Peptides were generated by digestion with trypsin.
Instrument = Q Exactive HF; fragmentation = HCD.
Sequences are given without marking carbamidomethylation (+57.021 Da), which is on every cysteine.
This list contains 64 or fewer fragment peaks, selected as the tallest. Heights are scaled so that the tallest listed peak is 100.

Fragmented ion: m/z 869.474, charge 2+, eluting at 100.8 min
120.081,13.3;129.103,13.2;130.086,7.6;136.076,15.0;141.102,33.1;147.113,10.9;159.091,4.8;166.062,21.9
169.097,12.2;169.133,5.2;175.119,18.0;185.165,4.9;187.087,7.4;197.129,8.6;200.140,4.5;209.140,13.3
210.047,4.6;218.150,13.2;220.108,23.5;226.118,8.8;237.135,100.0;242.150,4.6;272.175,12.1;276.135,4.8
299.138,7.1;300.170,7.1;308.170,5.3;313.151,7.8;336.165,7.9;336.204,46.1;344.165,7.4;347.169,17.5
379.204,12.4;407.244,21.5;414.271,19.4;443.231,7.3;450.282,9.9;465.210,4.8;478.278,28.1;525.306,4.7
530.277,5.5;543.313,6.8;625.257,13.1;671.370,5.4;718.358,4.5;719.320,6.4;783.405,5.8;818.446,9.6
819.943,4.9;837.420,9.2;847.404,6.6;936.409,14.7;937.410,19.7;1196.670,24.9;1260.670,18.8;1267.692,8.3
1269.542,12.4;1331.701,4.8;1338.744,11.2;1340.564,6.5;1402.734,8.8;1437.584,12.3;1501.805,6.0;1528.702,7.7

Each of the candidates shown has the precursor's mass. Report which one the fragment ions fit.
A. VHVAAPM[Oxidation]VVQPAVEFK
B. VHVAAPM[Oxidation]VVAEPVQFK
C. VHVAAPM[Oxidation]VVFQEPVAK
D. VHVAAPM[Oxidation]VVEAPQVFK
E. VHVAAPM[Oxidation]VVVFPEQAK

C - VHVAAPM[Oxidation]VVFQEPVAK.

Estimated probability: 0.99
Fragment assignments:
* 120.081 = imm. F
* 129.103 = y1-H2O
* 130.086 = y1-NH3
* 141.102 = internal AP-CO
* 147.113 = y1
* 169.097 = internal AP
* 169.133 = internal PV-CO
* 197.129 = internal PV
* 200.140 = y2-H2O
* 209.140 = a2
* 218.150 = y2
* 237.135 = b2
* 242.150 = internal VAA
* 276.135 = internal FQ
* 308.170 = internal HVA
* 336.204 = b3
* 344.165 = internal PM[Oxidation]V
* 407.244 = b4
* 414.271 = y4
* 443.231 = internal PM[Oxidation]VV
* 450.282 = a5
* 478.278 = b5
* 525.306 = y5-H2O
* 543.313 = y5
* 671.370 = y6
* 718.358 = internal PM[Oxidation]VVFQ
* 818.446 = y7
* 819.943 = y15^2
* 1196.670 = y11-CH4SO
* 1260.670 = y11
* 1331.701 = y12
* 1338.744 = y13-CH4SO
* 1402.734 = y13
* 1501.805 = y14